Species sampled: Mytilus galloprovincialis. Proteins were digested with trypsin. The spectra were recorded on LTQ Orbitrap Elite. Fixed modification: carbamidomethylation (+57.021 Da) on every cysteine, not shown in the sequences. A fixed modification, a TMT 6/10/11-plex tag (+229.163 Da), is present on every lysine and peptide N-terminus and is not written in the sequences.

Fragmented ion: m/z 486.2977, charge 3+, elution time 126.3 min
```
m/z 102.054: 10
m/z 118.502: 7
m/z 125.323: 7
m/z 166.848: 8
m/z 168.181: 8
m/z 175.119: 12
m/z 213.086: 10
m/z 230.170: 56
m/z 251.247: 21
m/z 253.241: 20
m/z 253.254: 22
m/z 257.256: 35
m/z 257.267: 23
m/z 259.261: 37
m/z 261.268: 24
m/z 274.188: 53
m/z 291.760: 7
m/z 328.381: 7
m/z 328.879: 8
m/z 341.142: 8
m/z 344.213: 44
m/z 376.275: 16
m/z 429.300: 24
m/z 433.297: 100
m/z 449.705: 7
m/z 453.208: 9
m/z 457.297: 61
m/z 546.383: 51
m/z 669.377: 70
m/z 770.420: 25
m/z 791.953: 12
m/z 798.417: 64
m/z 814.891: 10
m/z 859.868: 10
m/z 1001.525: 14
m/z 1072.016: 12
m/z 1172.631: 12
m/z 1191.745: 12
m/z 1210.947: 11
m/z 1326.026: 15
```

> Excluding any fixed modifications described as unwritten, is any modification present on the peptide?
Nope.

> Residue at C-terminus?
K (lysine).

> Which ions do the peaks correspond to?
102.05 [imm. E]; 213.09 [internal PD]; 230.17 [tag ion]; 344.21 [b1]; 376.28 [y1]; 429.30 [a2]; 433.30 [y2]; 457.30 [b2]; 546.38 [y3]; 669.38 [b4]; 770.42 [a5]; 798.42 [b5]

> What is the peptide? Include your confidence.
NLPDELIGK, almost certain, 99%

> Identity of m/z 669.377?
m/z 669.377, ion b4, the first 4 residues (NLPD), charge 1+.

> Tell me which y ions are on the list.
y1, y2 and y3.